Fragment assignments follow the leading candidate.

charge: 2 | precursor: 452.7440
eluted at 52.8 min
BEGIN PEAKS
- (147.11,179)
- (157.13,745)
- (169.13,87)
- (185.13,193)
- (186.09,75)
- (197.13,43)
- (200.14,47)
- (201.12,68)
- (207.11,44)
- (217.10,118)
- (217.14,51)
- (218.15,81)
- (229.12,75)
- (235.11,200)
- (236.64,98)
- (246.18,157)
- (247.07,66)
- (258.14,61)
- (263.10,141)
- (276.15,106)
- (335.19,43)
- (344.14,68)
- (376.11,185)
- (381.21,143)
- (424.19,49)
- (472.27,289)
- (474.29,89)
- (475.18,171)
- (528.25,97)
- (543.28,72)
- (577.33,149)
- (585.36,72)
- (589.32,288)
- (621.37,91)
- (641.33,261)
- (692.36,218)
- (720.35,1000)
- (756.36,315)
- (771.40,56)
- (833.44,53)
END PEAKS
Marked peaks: y1 (147.11) | y2 (246.18) | y4 (474.29) | y5 (589.32) | y6 (720.35) | y7 (833.44) | b2 (185.13) | a2 (157.13) | int EV-CO (201.12) | int EV (229.12) | int MD (247.07) | int DEV (344.14) | int MDE (376.11) | int MDEV (475.18)
Best match: ALMDEVVK [firm]
Mods: none | Chemical formula: C39H69N9O13S | Intensity explained: 53% | Protein: Phosphoglycerate kinase 1 (PGK1, P00558) | Position in protein: 354-361 | Observed mass: 903.473 Da | Order taken from the database: E5-V6

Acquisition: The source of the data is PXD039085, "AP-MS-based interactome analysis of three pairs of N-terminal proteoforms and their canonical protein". Sample origin: Homo sapiens. Experimental condition: strain: HEK293T; material: cells (anti-FLAG pull-down from lysate); treatment: bait EIF4A1-FLAG canonical (full-length). The peptides result from digestion with trypsin. The spectra come from Q Exactive HF, and fragmentation was by HCD.